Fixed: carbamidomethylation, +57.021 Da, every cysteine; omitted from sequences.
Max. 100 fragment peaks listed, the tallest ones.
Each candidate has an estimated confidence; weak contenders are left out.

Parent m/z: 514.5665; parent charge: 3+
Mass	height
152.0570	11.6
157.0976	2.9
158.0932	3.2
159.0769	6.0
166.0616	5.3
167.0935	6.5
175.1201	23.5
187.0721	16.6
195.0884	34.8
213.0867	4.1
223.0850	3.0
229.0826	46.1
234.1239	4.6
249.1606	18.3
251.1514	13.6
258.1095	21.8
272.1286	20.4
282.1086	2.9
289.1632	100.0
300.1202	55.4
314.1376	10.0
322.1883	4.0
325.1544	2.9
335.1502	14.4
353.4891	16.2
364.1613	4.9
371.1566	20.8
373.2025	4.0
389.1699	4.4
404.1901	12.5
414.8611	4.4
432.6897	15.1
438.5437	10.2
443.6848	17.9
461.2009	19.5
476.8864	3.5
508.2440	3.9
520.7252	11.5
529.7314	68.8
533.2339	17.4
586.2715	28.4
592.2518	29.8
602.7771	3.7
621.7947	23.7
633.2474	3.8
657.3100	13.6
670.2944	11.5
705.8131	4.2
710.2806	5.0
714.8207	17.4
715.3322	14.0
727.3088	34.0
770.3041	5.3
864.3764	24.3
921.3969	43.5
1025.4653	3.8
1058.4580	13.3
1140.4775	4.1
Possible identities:
1) (ac)-ADAAIHGHGHEDNR | near certain, 99%
Modified residues: acetylation on the N-terminus | Monoisotopic mass: 1540.6767 Da | Error: +0.6 ppm | Bond coverage: 13 of 13 | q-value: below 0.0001 | Observed mass: 1540.678 Da | Residues the ladder does not order: none
Matched peaks:
- y1-NH3, 158.09
- DA-CO internal, 159.08
- HG-CO internal, 167.09
- y1, 175.12
- DA internal, 187.07
- HG internal, 195.09
- b2, 229.08
- IH internal, 251.15
- DAA internal, 258.11
- a3, 272.13
- b3-H2O, 282.11
- y2, 289.16
- b3, 300.12
- AIH internal, 322.19
- y6^2+, 364.16
- b4, 371.16
- HGHG internal, 389.17
- y3, 404.19
- y11^3+, 414.86
- y7^2+, 432.69
- y12^3+, 438.54
- y8^2+, 461.20
- y13^3+, 476.89
- y9-H2O^2+, 520.73
- y9^2+, 529.73
- y4, 533.23
- y10^2+, 586.27
- y11^2+, 621.79
- y12^2+, 657.31
- y5, 670.29
- y13-H2O^2+, 705.81
- y6-NH3, 710.28
- y13^2+, 714.82
- y6, 727.31
- y7, 864.38
- y8, 921.40
- y9, 1058.46

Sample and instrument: Species listed for the study: Alteromonas macleodii and Ruegeria pomeroyi DSS-3. The sample: strain: DSS-3; material: cells; medium: acetate. Enzymatic digestion was performed using trypsin. Instrument: Orbitrap Fusion.